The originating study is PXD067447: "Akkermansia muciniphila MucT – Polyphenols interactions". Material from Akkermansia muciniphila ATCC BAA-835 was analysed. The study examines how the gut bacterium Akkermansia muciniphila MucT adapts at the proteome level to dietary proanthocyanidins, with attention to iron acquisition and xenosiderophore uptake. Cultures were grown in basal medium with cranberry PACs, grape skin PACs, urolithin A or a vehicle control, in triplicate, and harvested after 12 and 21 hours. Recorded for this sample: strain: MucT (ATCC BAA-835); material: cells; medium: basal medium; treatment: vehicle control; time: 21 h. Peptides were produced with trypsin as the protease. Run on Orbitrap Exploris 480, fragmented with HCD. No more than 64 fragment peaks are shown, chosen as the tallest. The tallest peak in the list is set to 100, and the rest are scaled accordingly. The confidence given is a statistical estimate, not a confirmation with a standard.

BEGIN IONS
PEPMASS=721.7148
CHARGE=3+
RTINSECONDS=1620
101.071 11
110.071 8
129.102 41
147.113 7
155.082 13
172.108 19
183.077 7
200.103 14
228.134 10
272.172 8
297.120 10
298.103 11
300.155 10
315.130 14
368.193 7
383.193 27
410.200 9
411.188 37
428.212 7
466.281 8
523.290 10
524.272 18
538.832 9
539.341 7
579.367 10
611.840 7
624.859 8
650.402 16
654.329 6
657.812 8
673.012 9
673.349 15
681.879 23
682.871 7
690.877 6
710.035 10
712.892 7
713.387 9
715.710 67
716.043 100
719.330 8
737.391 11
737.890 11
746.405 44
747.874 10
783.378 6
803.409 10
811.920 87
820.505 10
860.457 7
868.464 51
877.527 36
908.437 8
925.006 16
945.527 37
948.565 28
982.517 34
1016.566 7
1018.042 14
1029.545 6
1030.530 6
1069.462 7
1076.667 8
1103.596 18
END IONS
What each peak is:
147.113,y1
466.281,y3
579.367,y4
650.402,y5
820.505,y7
877.527,y8
948.565,y9
1076.667,y10
538.832,y10++
624.859,y12++
681.879,y13++
746.405,y14++
811.920,y15++
868.464,y16++
925.006,y17++
982.517,y18++
1018.042,y19++
200.103,b2
315.130,b3
428.212,b4
129.102,y1-H2O
737.391,y14-H2O++
737.890,y14-NH3++
803.409,y15-NH3++
183.077,b2-NH3
297.120,b3-H2O
298.103,b3-NH3
410.200,b4-H2O
411.188,b4-NH3
523.290,b5-H2O
524.272,b5-NH3
654.329,b6-H2O
783.378,b7-H2O
1069.462,b10-H2O
101.071,a1
172.108,a2
715.710,precursor-H2O+++
716.043,precursor-NH3+++
228.134,int AGV
300.155,int ADL
ID: QADLLMENGDKAGVAALYRK
Confidence: 99%
Modifications: none
Molecular formula: C93H155N27O30S
Precursor error: +3.3 ppm
Explained intensity: 77%
Bonds covered: 16 of 19
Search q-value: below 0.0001
Protein: Transglutaminase-like domain-containing protein (Amuc_0769, B2UQ69)
Observed mass: 2162.123 Da
Order not fixed by the main ion series: G9-D10, V14-A15, Y18-R19